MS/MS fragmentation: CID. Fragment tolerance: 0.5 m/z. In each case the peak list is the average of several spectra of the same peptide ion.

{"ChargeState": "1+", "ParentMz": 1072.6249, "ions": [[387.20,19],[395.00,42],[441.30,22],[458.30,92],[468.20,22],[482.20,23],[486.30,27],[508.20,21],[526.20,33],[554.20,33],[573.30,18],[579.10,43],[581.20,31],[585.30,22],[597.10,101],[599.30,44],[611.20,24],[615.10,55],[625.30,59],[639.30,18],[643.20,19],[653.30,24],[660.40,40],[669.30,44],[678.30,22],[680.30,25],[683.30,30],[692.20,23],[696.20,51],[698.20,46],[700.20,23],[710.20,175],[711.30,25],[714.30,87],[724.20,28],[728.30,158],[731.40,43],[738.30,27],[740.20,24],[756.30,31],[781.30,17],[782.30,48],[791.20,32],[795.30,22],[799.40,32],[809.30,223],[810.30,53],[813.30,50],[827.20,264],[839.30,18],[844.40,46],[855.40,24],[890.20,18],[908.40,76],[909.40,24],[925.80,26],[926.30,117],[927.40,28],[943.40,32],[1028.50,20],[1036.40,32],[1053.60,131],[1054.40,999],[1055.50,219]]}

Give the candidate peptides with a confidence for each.
EVLASDLVVK
Match probability: 99%

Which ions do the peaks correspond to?
458.30 → y4
728.30 → b7
827.20 → b8
926.30 → b9
714.30 → y7-NH3
597.10 → b6-H2O
710.20 → b7-H2O
809.30 → b8-H2O
1054.40 → precursor-H2O
711.30 → b7-H2O 13C
810.30 → b8-H2O 13C
927.40 → b9 13C

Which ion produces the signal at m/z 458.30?
You are looking at y4 at m/z 458.30, which corresponds to the last 4 residues (LVVK), charge 1+.

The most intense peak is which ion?
m/z 1054.40 represents precursor-H2O, namely the whole peptide after loss of water.

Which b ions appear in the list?
b7, b8 and b9.